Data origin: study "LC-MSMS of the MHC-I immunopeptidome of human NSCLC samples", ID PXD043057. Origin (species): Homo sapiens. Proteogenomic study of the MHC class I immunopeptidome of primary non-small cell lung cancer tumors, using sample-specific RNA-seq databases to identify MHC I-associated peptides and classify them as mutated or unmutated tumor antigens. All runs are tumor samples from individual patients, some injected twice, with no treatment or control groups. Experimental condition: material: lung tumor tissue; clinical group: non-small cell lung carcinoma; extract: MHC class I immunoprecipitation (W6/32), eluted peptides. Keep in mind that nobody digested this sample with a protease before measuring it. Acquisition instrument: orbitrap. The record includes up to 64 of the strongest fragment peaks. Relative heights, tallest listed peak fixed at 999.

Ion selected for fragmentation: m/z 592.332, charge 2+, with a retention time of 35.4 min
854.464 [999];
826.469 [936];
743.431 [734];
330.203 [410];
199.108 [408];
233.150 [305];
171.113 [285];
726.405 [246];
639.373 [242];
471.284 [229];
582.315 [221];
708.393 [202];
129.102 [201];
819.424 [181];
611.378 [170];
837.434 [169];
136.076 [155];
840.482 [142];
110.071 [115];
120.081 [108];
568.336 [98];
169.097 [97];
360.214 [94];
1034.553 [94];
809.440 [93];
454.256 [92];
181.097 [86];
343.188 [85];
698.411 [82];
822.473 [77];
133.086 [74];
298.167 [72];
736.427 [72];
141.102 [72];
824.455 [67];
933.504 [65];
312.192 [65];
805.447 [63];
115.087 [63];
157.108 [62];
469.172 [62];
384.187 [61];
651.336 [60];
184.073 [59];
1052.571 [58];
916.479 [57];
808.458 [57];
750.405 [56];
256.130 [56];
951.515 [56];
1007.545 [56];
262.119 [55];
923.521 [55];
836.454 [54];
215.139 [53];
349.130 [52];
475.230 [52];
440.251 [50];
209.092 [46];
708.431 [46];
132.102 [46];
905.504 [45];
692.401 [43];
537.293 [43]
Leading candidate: RWKPASQPTI (99%)
PTMs: none | Molecular formula: C54H86N16O14 | Calculated monoisotopic mass: 1182.6509 Da | Bonds covered: 8 of 9 | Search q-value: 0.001 | Species: Homo sapiens | Stretches of unproven order: R1-W2
Peak labels: {"b7": 854.46, "a7": 826.47, "y3": 330.20, "y2": 233.15, "b6": 726.41, "b5": 639.37, "b3": 471.28, "b6-H2O": 708.39, "a5": 611.38, "b7-NH3": 837.43, "b4": 568.34, "b9-H2O": 1034.55, "b3-NH3": 454.26, "b2": 343.19, "a6": 698.41, "y8-NH3": 824.46, "b8-H2O": 933.50, "y3-H2O": 312.19, "int PASQ": 384.19, "b9": 1052.57, "int PAS": 256.13, "b8": 951.52, "a8": 923.52, "b7-H2O": 836.45, "y2-H2O": 215.14, "y4-H2O": 440.25, "y1": 132.10}